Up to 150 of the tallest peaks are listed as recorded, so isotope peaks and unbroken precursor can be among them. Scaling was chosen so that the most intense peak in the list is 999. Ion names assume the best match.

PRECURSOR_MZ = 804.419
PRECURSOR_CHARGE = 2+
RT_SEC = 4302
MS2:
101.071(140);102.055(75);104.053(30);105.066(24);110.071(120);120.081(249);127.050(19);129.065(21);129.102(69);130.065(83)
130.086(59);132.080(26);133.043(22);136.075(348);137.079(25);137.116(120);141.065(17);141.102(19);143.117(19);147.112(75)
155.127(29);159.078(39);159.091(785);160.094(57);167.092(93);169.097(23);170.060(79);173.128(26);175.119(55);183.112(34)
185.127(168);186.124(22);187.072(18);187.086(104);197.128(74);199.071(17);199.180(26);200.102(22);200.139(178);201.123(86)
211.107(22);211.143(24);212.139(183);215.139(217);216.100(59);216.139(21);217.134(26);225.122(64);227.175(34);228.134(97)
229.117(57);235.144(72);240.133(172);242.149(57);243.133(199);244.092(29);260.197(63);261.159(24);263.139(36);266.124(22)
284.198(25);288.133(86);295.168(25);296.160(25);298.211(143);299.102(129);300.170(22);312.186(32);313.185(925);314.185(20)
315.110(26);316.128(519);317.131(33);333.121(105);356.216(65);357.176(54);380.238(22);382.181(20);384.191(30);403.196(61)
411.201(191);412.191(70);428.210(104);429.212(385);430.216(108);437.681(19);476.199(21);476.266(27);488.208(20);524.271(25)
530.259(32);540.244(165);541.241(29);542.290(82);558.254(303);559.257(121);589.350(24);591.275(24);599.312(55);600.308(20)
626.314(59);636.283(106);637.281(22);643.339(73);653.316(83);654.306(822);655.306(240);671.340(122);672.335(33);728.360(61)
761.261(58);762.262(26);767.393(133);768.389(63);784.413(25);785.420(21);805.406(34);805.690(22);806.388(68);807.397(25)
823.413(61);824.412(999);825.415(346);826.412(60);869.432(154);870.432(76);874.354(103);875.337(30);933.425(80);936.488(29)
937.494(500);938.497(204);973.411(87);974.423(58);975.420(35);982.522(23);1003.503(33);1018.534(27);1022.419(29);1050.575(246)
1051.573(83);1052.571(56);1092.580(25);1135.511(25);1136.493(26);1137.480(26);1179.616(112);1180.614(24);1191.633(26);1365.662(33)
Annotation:
y1	185.127
y2	313.185
y3	428.210
y5	654.306
y6	767.393
y7	824.412
y8	937.494
y9	1050.575
y10	1179.616
b2	243.133
b3	429.212
b4	558.254
b5	671.340
b6	784.413
y2-NH3	296.160
b2-H2O	225.122
b3-H2O	411.201
b4-H2O	540.244
a1	102.055
a2	215.139
a4	530.259
a5	643.339
int LI-CO	199.180
int IP	211.143
int LI	227.175
int DQ	244.092
int LIG	284.198
int WE-CO	288.133
int IW	300.170
int WE	316.128
int ELI	356.216
Imm-Q	101.071
Imm-W	159.091
Imm-W isotope	160.094
a2 isotope	216.139
y2 isotope	314.185
int WE isotope	317.131
b3 isotope	430.216
b4 isotope	559.257
y5 isotope	655.306
y6 isotope	768.389
b6 isotope	785.420
y7 isotope	825.415
y7 2nd isotope	826.412
y8 isotope	938.497
y9 isotope	1051.573
y9 2nd isotope	1052.571
y10 isotope	1180.614
Suggested sequence: EIWELIGIPEDQR(+10.01)
Conf.: 99%
Calculated mass: 1606.8230 Da | Intensity explained: 61% | Bonds covered: 10 of 12 | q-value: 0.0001 | Species: Homo sapiens | Observed mass: 1606.823 Da

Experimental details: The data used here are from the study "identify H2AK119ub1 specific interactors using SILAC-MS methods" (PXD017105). Sampled organism(s): Homo sapiens. Sample details: strain: HEK293T; material: nuclear extract pull-down; extract: mononucleosome pull-down, in-gel digest; bait: H2AK119ub1 mononucleosome and unmodified H2A mononucleosome mixed. Digestion was done with trypsin. Fragmentation: HCD; instrument: Q Exactive.